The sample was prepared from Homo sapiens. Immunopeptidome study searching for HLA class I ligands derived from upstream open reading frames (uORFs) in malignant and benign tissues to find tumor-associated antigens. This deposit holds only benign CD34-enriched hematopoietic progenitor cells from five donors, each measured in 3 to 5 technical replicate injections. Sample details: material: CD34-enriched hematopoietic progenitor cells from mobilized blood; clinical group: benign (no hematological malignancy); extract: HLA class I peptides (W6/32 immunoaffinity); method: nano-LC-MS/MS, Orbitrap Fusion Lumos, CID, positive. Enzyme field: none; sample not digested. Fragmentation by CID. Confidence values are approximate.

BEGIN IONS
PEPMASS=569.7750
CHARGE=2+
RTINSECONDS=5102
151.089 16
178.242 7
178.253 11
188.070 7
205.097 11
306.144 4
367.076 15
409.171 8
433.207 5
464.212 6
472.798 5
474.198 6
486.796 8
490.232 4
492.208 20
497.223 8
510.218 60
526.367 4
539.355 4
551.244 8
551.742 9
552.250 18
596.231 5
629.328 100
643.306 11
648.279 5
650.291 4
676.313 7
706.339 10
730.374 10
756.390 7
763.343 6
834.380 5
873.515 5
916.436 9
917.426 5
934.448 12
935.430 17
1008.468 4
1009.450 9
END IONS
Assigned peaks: 205.10 -> y1 +W, 433.21 -> y3 +DL, 629.33 -> y5 +PV, 730.37 -> y6 +T, 409.17 -> b4, 510.22 -> b5 +T, 706.34 -> b7 +PV, 934.45 -> b9 +DL, 492.21 -> b5-H2O, 916.44 -> b9-H2O
Peptide call: SSYATPVDLW
Assignment confidence: probable, 90%
Error: +1.1 ppm; Share of listed intensity explained: 51%; Source protein: Cyclin-dependent kinase 6 (CDK6, Q00534); Protein positions: 194-203; Measured neutral mass: 1137.535 Da
Likely co-fragmented peptide: QTLM[+15.9949]WSATW (2+, m/z 570.26): 306.14 -> y2, 464.21 -> y4, 490.23 -> b4, 650.29 -> y5, 676.31 -> b5, 763.34 -> b6, 834.38 -> b7, 935.43 -> b8